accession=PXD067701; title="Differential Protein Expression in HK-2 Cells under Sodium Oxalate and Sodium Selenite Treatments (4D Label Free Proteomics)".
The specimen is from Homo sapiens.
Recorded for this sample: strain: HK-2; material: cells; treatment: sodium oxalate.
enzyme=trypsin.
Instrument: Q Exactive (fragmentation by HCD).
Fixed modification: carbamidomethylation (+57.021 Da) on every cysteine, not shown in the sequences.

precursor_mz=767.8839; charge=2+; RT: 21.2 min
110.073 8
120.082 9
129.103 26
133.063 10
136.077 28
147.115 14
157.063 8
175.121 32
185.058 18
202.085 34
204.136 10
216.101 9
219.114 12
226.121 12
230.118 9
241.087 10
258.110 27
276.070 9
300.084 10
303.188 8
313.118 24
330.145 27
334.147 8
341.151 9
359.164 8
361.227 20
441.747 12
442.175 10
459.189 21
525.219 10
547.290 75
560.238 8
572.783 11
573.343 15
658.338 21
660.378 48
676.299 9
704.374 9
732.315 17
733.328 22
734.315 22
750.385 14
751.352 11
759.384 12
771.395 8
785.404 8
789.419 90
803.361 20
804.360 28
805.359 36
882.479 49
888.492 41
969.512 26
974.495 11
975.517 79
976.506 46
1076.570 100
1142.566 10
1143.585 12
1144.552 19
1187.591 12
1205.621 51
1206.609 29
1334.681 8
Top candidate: SNQETSVEIGESVR [confident, 99%]
Theoretical neutral mass: 1533.7271 Da
Precursor error: +17.0 ppm
Backbone bonds with an ion: 10 of 13
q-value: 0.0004
Peptide ends: one end was not made by the enzyme
Fragment ions: 175.121 is y1, 185.058 is b2-NH3, 202.085 is b2, 230.118 is QE-CO internal, 258.110 is QE internal, 313.118 is b3-NH3, 330.145 is b3, 361.227 is y3, 459.189 is b4, 547.290 is y5, 560.238 is b5, 658.338 is y12-H2O²⁺, 660.378 is y6, 789.419 is y7, 888.492 is y8, 975.517 is y9, 1076.570 is y10, 1205.621 is y11